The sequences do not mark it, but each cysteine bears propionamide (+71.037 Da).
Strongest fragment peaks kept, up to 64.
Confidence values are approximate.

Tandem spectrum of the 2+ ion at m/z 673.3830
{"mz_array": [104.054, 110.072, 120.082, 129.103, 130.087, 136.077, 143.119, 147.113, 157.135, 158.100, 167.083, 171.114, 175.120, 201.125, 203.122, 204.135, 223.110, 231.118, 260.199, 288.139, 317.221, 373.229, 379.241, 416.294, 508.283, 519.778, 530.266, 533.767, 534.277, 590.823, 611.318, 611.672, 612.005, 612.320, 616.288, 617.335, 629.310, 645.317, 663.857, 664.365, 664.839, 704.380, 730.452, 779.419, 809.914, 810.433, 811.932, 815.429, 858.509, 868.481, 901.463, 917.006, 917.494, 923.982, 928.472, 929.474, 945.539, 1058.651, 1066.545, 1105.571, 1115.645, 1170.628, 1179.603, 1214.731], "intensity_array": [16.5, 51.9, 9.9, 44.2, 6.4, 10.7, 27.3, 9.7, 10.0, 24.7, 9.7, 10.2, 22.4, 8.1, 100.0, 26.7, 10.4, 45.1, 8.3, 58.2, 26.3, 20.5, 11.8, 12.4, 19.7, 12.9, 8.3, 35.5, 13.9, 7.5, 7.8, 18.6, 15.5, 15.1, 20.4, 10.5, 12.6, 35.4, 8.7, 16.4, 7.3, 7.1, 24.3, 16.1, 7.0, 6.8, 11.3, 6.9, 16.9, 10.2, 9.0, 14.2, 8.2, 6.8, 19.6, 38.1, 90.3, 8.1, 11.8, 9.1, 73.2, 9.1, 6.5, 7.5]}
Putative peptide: MVGISQSNLVLGK
Estimated confidence: 99%
Mods: none
Elemental formula: C58H104N16O18S
Precursor mass error: +5.9 ppm
Bond coverage: 10 of 12
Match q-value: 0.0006
Measured neutral mass: 1344.751 Da
Residues the ladder does not order: S7-L9
Fragment annotation: 147.113 is y1 | 204.135 is y2 | 317.221 is y3 | 416.294 is y4 | 730.452 is y7 | 858.509 is y8 | 945.539 is y9 | 1115.645 is y11 | 1214.731 is y12 | 231.118 is b2 | 288.139 is b3 | 129.103 is y1-18 | 130.087 is y1-17 | 203.122 is a2 | 143.119 is int GI-28 | 171.114 is int GI | 201.125 is int IS | 104.054 is M immonium

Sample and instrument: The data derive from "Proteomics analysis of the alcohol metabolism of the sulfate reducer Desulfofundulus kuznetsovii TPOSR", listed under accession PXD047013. The sample is from Desulfofundulus sp. TPOSR. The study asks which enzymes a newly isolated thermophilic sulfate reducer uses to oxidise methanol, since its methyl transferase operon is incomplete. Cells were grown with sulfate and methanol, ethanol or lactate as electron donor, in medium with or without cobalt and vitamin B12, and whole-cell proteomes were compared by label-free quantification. Recorded for this sample: strain: TPOSR (DSM 110707); genome: GCF_011393055.1; material: cells; treatment: lactate (20 mM) as electron donor; time: mid-exponential phase. Digestion of the proteins employed trypsin. Which instrument and fragmentation? Orbitrap Exploris 480 and HCD.